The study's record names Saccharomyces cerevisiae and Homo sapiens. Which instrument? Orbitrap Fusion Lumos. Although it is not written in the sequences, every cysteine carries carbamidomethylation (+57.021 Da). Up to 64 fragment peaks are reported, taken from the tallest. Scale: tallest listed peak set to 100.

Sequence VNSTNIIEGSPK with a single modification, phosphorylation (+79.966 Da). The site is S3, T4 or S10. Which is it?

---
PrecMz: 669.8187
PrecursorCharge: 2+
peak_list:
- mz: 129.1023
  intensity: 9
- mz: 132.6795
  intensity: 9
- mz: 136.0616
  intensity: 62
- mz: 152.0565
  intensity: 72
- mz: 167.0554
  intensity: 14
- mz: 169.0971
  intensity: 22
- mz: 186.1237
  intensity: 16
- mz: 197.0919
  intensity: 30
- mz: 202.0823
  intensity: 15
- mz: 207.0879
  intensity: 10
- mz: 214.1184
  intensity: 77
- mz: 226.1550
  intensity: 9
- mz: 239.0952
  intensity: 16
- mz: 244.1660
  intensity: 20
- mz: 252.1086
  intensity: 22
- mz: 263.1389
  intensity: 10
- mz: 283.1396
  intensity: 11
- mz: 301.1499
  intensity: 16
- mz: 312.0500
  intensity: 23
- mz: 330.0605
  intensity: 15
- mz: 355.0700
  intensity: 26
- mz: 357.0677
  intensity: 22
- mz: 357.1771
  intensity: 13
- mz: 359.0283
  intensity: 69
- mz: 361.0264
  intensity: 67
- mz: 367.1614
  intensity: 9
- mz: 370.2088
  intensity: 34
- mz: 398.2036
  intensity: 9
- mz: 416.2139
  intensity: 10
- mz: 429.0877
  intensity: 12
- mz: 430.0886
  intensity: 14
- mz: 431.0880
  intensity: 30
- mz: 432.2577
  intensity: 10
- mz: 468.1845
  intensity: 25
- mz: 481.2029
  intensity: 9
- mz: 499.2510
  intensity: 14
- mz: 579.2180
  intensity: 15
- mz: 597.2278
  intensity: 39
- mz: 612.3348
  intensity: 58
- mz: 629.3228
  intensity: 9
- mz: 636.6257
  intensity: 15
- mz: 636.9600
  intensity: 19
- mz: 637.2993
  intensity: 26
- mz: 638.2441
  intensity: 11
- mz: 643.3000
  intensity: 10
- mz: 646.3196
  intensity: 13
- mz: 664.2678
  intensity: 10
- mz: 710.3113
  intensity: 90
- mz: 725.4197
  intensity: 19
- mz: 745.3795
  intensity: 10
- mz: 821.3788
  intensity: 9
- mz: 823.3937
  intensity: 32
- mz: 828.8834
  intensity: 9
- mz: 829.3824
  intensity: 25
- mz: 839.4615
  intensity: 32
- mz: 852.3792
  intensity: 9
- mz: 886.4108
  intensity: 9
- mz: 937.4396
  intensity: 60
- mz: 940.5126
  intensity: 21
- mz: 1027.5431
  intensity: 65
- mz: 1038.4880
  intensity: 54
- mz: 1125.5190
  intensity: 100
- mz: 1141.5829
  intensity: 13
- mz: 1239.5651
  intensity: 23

The peptide is VNSTNIIEGS[Phospho]PK, with the modification on S10. S10 accounts for y5 at 597.2278, y6 at 710.3113 and y8 at 937.4396, which T4 cannot do. Supporting ion data: y6 at 710.3113, y8 at 937.4396 and y9 at 1038.4880. Fit: S10, not S3.

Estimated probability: 99%
Peak assignments:
ion	m/z
y2	244.17
y4	468.18
y5	597.23
y6	710.31
y7	823.39
y8	937.44
y9	1038.49
y10	1125.52
y11	1239.57
b2	214.12
b3	301.15
b6	629.32
y1-H2O	129.10
y2-H2O	226.16
y4-H3PO4	370.21
y5-H3PO4	499.25
y5-H2O	579.22
y6-H3PO4	612.33
y7-H3PO4	725.42
y8-H3PO4	839.46
y9-H3PO4	940.51
y10-H3PO4	1027.54
y11-H3PO4	1141.58
b2-NH3	197.09
b3-H2O	283.14
a2	186.12
internal-NS	202.08
internal-STNI	416.21